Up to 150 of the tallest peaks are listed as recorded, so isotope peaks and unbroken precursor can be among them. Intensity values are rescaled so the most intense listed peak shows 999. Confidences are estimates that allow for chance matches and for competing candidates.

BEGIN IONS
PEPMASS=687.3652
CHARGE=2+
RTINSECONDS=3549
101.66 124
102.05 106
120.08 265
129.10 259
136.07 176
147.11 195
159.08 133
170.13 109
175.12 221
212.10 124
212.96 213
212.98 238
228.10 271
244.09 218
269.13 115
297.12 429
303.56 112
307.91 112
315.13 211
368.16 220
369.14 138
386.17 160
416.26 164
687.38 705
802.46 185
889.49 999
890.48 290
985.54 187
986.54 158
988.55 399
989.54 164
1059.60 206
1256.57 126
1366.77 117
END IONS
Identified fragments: a1 102.05, y1 175.12, b2 244.09, b3-H2O 297.12, b3 315.13, b4-H2O 368.16, b4-NH3 369.14, b4 386.17, y4 416.26, y7 802.46, y8 889.49, y9 988.55, y10 1059.60
Best hit: ENAAVSC[Propionamide]LVGALR
Match confidence: confident, 99%
Not ruled out: none close
Explained intensity: 47%
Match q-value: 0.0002
Neutral mass: 1372.716 Da
Order taken from the database: E1-N2, C7-V9, G10-L12

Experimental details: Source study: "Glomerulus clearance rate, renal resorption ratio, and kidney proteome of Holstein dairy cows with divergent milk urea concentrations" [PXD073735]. Source species: Bos taurus. Recorded for this sample: strain: German Holstein; material: kidney cortex and medulla; medium: total mixed ration, 15% crude protein. Digestion protease: trypsin. Analysis was carried out on Q Exactive HF.